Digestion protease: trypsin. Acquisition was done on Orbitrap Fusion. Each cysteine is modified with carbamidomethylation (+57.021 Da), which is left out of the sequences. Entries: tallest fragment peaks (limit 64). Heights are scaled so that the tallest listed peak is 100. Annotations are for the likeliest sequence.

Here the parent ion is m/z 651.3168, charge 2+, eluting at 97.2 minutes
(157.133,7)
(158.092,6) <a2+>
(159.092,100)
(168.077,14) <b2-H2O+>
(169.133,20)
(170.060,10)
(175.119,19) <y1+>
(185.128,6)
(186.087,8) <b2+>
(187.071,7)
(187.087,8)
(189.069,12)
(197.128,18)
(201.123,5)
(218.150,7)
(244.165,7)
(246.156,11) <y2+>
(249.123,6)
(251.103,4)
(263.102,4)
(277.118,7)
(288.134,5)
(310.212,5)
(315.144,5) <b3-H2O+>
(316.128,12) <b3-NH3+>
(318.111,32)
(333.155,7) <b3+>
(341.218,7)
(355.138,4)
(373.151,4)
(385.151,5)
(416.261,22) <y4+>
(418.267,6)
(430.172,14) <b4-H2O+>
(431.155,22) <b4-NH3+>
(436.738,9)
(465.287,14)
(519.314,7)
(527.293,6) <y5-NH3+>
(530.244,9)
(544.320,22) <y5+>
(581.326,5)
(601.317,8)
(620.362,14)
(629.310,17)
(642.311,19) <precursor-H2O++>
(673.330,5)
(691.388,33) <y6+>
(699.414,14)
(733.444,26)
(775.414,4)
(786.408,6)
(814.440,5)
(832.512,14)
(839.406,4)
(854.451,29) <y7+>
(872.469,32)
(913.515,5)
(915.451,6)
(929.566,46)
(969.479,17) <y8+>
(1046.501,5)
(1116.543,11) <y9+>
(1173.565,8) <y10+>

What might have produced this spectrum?
- QGFDYFQGIAR | 0.99
Looks chimeric with: ADWPVLTTSIAK (2+, m/z 651.36): b2+ 187.07, y2+ 218.15, b3+ 373.15, y4+ 418.27, y5+ 519.31, y6+ 620.36, y7+ 733.44, y8+ 832.51, y9+ 929.57